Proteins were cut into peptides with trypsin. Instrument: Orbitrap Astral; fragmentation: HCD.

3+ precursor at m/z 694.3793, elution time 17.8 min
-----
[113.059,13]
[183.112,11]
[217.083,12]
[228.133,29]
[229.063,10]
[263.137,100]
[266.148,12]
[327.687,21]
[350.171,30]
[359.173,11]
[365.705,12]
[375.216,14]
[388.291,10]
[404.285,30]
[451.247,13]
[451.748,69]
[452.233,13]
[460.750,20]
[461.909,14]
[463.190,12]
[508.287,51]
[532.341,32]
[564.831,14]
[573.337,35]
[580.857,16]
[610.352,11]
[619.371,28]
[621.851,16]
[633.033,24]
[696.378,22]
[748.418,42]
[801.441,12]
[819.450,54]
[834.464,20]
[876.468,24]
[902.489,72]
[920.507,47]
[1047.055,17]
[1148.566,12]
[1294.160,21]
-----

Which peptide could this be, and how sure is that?
  (+304.21)-VGASEATLLNMLNISPF (confidence 99%)

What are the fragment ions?
263.137 [y2] | 350.171 [y3] | 404.285 [b1] | 532.341 [b3] | 619.371 [b4] | 748.418 [b5] | 819.450 [b6] | 920.507 [b7] | 801.441 [b6-H2O] | 902.489 [b7-H2O] | 217.083 [int(SE)] | 228.133 [int(LN)] | 359.173 [int(LNM)]

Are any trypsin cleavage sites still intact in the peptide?
Count: 0.

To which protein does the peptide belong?
Putative ribosomal protein uL10-like (RPLP0P6, Q8NHW5), residues 167 to 183 (not unique: other genes encoding it, 1).